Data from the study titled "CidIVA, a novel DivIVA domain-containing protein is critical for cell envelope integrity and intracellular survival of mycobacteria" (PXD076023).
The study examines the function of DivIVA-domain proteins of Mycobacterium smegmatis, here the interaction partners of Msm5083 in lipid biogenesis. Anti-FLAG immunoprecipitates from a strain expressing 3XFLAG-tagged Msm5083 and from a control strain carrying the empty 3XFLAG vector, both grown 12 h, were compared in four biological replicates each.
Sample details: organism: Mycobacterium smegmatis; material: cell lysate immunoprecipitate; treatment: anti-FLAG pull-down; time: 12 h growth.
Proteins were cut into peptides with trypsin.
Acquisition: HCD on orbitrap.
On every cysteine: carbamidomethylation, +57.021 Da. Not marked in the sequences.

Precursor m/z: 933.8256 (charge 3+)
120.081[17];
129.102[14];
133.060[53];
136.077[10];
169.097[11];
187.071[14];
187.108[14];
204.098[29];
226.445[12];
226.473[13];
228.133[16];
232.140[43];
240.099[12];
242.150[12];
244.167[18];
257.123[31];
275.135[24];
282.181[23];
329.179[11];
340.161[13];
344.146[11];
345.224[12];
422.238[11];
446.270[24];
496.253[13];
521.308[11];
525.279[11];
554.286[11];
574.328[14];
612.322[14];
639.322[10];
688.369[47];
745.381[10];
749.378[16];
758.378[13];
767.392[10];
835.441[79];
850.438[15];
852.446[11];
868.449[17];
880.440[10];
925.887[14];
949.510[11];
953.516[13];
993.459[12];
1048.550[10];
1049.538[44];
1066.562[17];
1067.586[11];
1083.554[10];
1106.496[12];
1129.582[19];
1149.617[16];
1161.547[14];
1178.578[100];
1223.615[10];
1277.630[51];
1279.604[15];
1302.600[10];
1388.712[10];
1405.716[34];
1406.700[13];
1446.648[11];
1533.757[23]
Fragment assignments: 232.140 = y2 +GR | 345.224 = y3 +L | 446.270 = y4 +T | 574.328 = y5 +Q | 688.369 = y6 +N | 835.441 = y7 +F | 1049.538 = y9 +DV | 525.279 = y9++ | 1178.578 = y10 +E | 1277.630 = y11 +V | 639.322 = y11++ | 1405.716 = y12 +Q | 1533.757 = y13 +Q | 767.392 = y13++ | 187.108 = b2 +VS | 852.446 = b10 | 953.516 = b11 +T | 1161.547 = y10-NH3 | 758.378 = y13-H2O++ | 169.097 = b2-H2O | 282.181 = b3-H2O | 521.308 = b6-H2O | 1149.617 = b13-H2O | 228.133 = int(VQ) | 257.123 = int(QQ) | 329.179 = int(TVQ) | 344.146 = int(VED) | 496.253 = int(PAAGAQ) | 120.081 = imm(F)
Best match: VSLPAAGAQGTITVQQVEDVFNQTLGR [99%]
Modified residues: none; Molecular formula: C121H199N35O41; Theoretical neutral mass: 2798.4563 Da; Mass error: -0.5 ppm; Bond coverage: 14 of 26; Residues whose order the peaks leave open: V1-S2, L3-G10, I12-V14, D19-V20, G26-R27